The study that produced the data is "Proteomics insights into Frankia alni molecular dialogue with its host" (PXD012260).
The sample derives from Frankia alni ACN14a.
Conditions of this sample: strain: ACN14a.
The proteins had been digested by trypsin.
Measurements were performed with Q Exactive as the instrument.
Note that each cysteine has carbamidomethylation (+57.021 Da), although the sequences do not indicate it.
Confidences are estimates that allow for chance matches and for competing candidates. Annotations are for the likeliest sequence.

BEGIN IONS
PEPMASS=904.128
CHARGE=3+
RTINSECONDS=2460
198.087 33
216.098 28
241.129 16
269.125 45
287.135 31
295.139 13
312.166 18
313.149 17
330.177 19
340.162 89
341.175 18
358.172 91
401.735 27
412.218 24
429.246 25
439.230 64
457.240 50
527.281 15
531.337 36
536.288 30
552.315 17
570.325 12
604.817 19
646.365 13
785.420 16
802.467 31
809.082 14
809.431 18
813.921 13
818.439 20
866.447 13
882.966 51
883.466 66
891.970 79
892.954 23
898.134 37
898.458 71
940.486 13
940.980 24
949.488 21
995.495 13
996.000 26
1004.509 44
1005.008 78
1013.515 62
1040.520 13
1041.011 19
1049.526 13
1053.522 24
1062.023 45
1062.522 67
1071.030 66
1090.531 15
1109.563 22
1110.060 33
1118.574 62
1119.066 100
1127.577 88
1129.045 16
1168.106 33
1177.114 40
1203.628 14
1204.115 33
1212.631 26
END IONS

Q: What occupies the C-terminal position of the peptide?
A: R, that is, arginine.

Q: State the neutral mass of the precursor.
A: 2709.362 Da. Working: subtract the proton mass 1.00728 from the m/z, then multiply by 3.

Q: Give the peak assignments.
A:
* 198.087 = b3-H2O
* 216.098 = b3
* 269.125 = b4-H2O
* 287.135 = b4
* 330.177 = a5
* 340.162 = b5-H2O
* 358.172 = b5
* 401.735 = y6^2
* 429.246 = a6
* 439.230 = b6-H2O
* 457.240 = b6
* 527.281 = y9-H2O^2
* 531.337 = y4
* 536.288 = y9^2
* 552.315 = b7-H2O
* 570.325 = b7
* 604.817 = y10^2
* 646.365 = y5
* 802.467 = y6
* 809.431 = y15-H2O^2
* 818.439 = y15^2
* 882.966 = y16-H2O^2
* 883.466 = y16-NH3^2
* 891.970 = y16^2
* 898.134 = precursor-H2O^3
* 898.458 = precursor-NH3^3
* 940.486 = y17-H2O^2
* 940.980 = y17-NH3^2
* 949.488 = y17^2
* 1004.509 = y18-H2O^2
* 1005.008 = y18-NH3^2
* 1013.515 = y18^2
* 1062.023 = y19-H2O^2
* 1062.522 = y19-NH3^2
* 1071.030 = y19^2
* 1090.531 = b22^2
* 1118.574 = y20-H2O^2
* 1119.066 = y20-NH3^2
* 1127.577 = y20^2
* 1168.106 = y21-H2O^2
* 1177.114 = y21^2
* 1203.628 = y22-H2O^2
* 1204.115 = y22-NH3^2
* 1212.631 = y22^2

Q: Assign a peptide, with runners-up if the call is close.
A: GGTAAVLDQDFGSAVIHPGDRDLSRR (0.99)

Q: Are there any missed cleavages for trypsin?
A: Total missed: 2 (after R21 and R25).

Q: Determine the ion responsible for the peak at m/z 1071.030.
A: For m/z 1071.030, the assignment is y19^2: the last 19 residues (DQDFGSAVIHPGDRDLSRR), charge 2+.

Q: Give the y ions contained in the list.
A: y4, y5, y6, y9, y10, y15, y16, y17, y18, y19, y20, y21 and y22.